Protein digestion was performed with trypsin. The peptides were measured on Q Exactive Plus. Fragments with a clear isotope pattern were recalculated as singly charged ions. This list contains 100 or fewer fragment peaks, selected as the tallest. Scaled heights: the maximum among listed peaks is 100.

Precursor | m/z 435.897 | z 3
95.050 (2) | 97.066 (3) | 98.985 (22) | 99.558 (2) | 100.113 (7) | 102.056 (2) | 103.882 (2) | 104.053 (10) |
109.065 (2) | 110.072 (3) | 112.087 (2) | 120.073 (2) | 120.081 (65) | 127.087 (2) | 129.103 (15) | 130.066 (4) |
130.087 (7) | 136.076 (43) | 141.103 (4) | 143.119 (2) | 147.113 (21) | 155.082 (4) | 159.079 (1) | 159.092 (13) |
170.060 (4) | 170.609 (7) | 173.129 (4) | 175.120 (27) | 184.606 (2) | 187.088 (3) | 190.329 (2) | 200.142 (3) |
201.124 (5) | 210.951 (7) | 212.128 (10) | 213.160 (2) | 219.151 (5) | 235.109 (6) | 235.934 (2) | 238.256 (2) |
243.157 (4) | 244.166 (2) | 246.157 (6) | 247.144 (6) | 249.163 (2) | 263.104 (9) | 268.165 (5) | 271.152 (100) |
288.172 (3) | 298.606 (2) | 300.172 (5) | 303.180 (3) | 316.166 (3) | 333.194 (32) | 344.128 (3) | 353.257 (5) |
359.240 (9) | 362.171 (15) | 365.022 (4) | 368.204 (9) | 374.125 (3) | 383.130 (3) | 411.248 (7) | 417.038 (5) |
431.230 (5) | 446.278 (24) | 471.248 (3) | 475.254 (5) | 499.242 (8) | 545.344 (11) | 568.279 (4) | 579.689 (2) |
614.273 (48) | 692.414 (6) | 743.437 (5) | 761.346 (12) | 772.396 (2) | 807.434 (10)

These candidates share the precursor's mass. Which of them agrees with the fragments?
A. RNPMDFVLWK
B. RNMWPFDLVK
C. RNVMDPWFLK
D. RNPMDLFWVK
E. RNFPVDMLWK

Answer: A
b and y ions matched in the spectrum: 12 for A, 2 for B, 2 for C, 8 for D and 4 for E.

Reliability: 99%
Labelled peaks:
271.152: b2
120.081: imm. F
614.273: b5
333.194: y2
446.278: y3
147.113: y1
129.103: y1-H2O
362.171: DFV internal
159.092: imm. W
761.346: b6
545.344: y4
104.053: imm. M
807.434: y6
263.104: DF internal
368.204: b3
499.242: b4
130.087: y1-NH3
692.414: y5
247.144: FV internal
235.109: DF-CO internal
219.151: FV-CO internal
300.172: LW internal
475.254: DFVL internal
243.157: a2
344.128: PMD internal
316.166: y2-NH3
471.248: a4
112.087: imm. R-NH3
213.160: VL internal
184.606: b3++